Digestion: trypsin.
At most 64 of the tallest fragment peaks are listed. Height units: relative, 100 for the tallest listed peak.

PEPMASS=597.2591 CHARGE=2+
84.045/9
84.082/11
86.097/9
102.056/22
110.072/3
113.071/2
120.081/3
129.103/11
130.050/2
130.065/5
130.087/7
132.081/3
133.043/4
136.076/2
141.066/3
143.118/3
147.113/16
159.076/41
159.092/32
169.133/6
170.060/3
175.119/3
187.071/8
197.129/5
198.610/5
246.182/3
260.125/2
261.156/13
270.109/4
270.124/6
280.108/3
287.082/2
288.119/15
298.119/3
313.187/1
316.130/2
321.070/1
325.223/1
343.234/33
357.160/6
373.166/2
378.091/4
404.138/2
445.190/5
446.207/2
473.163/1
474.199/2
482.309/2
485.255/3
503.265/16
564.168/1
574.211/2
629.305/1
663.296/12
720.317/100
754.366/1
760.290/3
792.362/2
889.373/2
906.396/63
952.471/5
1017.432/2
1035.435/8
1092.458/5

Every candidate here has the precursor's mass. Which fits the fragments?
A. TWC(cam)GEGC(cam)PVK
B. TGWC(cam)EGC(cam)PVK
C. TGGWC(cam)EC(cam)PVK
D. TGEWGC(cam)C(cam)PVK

Pick D, TGEWGC(cam)C(cam)PVK. Counting the matched b and y ions gives 6 for A, 7 for B, 7 for C and 12 for D.

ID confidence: near certain, 99%
Ion assignments: 84.045 [imm. E-H2O], 84.082 [imm. K-NH3], 102.056 [imm. E], 129.103 [y1-H2O], 130.087 [y1-NH3], 133.043 [imm. C(cam)], 141.066 [b2-H2O], 147.113 [y1], 159.076 [b2], 159.092 [imm. W], 169.133 [int(PV-CO)], 187.071 [int(GE)], 197.129 [int(PV)], 246.182 [y2], 260.125 [a3], 270.109 [b3-H2O], 288.119 [b3], 298.119 [int(EW-H2O)], 316.130 [int(EW)], 321.070 [int(C(cam)C(cam))], 325.223 [y3-H2O], 343.234 [y3], 357.160 [int(C(cam)PV)], 378.091 [int(GC(cam)C(cam))], 404.138 [int(WGC(cam))], 445.190 [y7-NH3++], 446.207 [a4], 474.199 [b4], 485.255 [y4-H2O], 503.265 [y4], 564.168 [int(WGC(cam)C(cam))], 663.296 [y5], 720.317 [y6], 889.373 [y7-NH3], 906.396 [y7], 1017.432 [y8-H2O], 1035.435 [y8], 1092.458 [y9]